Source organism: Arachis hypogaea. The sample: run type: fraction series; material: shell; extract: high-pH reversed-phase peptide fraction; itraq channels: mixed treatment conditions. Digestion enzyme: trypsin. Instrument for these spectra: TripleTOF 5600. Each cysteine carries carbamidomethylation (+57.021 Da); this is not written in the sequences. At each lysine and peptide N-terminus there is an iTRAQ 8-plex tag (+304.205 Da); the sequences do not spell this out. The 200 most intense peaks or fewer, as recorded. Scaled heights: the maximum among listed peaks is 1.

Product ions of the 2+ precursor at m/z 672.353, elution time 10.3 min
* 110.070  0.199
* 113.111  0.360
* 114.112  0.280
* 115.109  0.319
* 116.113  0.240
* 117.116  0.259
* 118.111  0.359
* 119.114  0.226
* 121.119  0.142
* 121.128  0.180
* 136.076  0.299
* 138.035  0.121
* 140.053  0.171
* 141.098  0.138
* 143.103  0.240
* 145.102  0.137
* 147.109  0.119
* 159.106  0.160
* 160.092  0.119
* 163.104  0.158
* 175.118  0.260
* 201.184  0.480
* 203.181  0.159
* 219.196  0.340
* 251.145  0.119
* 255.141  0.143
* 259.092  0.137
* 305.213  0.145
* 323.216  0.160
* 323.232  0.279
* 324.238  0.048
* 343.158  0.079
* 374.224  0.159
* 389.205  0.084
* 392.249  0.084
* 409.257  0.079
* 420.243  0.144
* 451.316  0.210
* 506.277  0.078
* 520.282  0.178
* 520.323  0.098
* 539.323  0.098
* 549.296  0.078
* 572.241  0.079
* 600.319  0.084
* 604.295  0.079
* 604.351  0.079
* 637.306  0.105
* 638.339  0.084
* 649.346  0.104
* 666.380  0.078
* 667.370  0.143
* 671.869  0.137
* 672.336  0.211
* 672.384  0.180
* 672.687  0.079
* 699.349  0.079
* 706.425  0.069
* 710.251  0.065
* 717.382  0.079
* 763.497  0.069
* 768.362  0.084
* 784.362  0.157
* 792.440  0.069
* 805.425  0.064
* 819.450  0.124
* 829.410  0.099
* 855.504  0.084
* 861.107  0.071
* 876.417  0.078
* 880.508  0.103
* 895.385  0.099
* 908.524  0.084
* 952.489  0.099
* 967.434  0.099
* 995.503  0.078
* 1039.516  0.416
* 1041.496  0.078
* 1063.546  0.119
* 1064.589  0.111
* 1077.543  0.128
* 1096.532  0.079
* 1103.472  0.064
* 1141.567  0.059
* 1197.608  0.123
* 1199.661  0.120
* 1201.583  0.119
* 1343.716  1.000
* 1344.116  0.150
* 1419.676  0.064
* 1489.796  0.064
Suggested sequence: SFQQLSSSR
Reliability: 0.90
Modifications: only the fixed ones; Elemental formula: C50[13C]7H94N17[15N]O19; Matched intensity: 24%; Bond coverage: 6 of 8; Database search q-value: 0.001; Source protein: RanBD1 domain-containing protein (Ahy_A07g037366, A0A445CIJ3); Residues: 225-233; Measured neutral mass: 1342.691 Da
Explained peaks:
- reporter, 113.111
- reporter, 118.111
- reporter, 115.109
- reporter, 114.112
- y1, 175.118
- reporter, 117.116
- reporter, 116.113
- reporter, 119.114
- cleaved tag, 305.213
- b3, 667.370
- reporter, 121.119
- b7-H2O, 1064.589
- y8, 952.489
- b2, 539.323
- b5, 908.524
- b1, 392.249
- y5, 549.296
- y7, 805.425